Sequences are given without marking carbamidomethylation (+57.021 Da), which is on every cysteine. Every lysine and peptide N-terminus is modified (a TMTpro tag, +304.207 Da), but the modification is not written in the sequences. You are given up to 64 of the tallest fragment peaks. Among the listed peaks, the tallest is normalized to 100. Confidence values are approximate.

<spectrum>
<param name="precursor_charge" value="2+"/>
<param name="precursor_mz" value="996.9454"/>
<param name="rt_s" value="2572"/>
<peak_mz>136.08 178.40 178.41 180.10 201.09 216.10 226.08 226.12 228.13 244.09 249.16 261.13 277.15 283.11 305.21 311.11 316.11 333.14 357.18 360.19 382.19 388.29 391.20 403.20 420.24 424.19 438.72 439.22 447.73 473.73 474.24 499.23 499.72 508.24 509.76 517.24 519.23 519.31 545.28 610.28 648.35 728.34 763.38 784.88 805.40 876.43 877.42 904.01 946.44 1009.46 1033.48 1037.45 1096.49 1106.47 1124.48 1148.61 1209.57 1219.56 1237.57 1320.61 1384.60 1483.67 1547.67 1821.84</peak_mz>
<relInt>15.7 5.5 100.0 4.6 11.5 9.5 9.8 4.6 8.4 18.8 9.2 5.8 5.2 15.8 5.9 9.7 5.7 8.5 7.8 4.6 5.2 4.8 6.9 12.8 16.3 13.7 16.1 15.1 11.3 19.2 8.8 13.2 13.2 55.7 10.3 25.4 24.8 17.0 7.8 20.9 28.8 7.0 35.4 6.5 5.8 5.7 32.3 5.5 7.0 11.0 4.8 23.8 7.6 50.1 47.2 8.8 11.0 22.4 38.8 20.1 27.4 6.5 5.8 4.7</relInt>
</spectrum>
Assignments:
y3+ 333.14
b1+ 420.24
b2+ 519.31
b3+ 648.35
b4+ 763.38
b5+ 877.42
b6+ 1037.45
b7+ 1124.48
b8+ 1237.57
b9+ 1384.60
b10+ 1547.67
y2-H2O+ 201.09
y3-NH3+ 316.11
b7-H2O+ 1106.47
b8-H2O+ 1219.56
b9-CH4SO+ 1320.61
b10-CH4SO+ 1483.67
a6+ 1009.46
a7+ 1096.49
a8+ 1209.57
LNE internal 357.18
YLN internal 391.20
LM[Oxidation]Y internal 424.19
imm Y 136.08
whole tag 305.21
Ranking: {"DVEDNCSLM[Oxidation]YLNEA": 0.99}
Modifications: oxidation on M9 | Calculated mass: 1991.8777 Da | Error: -0.7 ppm | Bonds covered: 11 of 13 | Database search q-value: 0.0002 | Source protein: Unconventional myosin-VI (MYO6, Q9UM54) | Location: 58-71 | Peptide ends: one end was not made by the enzyme

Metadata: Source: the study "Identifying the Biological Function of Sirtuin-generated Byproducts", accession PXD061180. The analysed material came from Homo sapiens. Experimental condition: strain: HCT116; material: cell lysate; extract: soluble fraction after 48-58 °C heat gradient; multiplexed treatments: water control, O-acetyl-ADP-ribose, ADP-ribose, nicotinamide, NAD, AMP (1 mM each). The digestion used trypsin. Acquired on Orbitrap Fusion Lumos with HCD.